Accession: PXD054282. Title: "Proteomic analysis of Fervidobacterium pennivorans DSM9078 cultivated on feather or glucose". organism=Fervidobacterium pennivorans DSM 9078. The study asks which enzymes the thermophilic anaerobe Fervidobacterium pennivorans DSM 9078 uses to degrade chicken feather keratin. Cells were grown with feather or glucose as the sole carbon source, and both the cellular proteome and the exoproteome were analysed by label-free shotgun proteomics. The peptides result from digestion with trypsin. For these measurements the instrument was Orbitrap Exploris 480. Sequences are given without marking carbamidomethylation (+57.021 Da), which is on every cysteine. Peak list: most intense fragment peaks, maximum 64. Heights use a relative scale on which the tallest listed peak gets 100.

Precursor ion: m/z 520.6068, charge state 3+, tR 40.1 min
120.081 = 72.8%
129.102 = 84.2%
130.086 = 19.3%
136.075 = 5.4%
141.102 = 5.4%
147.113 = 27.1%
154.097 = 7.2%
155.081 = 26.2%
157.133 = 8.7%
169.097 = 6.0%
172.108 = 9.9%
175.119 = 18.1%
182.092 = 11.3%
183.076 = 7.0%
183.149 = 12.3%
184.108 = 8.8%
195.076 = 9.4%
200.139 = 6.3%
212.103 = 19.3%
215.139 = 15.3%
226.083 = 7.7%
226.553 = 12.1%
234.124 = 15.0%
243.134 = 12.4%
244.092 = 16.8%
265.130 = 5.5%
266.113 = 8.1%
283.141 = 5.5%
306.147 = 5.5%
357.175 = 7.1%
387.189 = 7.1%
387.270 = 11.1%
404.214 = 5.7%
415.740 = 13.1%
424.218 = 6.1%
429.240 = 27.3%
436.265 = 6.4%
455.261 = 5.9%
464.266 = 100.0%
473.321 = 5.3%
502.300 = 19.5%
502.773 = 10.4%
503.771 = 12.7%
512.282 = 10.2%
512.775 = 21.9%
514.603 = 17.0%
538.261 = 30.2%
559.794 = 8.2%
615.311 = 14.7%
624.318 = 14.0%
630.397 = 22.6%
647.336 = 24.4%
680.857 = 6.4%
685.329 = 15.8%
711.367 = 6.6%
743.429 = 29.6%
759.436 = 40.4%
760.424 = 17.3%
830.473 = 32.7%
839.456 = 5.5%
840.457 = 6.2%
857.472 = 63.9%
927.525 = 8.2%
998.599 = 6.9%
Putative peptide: QALENFPIKDQEK
Probability correct: 99%
Runners-up: none close
Mods: none
Calculated monoisotopic mass: 1558.7991 Da
Intensity explained: 54%
Backbone bonds with an ion: 9 of 12
Source protein: Short-chain dehydrogenase (Ferpe_0485, H9UAT0)
Protein positions: 41-53
Residues whose order the peaks leave open: Q1-A2, K9-D10, Q11-E12
Ions assigned:
- F immonium, 120.08
- y1-H2O, 129.10
- y1-NH3, 130.09
- y1, 147.11
- a2, 172.11
- b2-H2O, 182.09
- b2-NH3, 183.08
- internal LE-CO, 215.14
- internal EN-H2O, 226.08
- internal LE, 243.13
- internal EN, 244.09
- internal LEN, 357.18
- y3-NH3, 387.19
- y3, 404.21
- b4-H2O, 424.22
- y7++, 429.24
- y8++, 502.77
- b9-H2O++, 512.28
- b9-NH3++, 512.78
- prec-H2O+++, 514.60
- b5-H2O, 538.26
- y9++, 559.79
- y10-H2O++, 615.31
- y10++, 624.32
- y5, 647.34
- y11++, 680.86
- b6-H2O, 685.33
- internal PIKDQE, 711.37
- y6, 760.42
- y7-H2O, 839.46
- y7, 857.47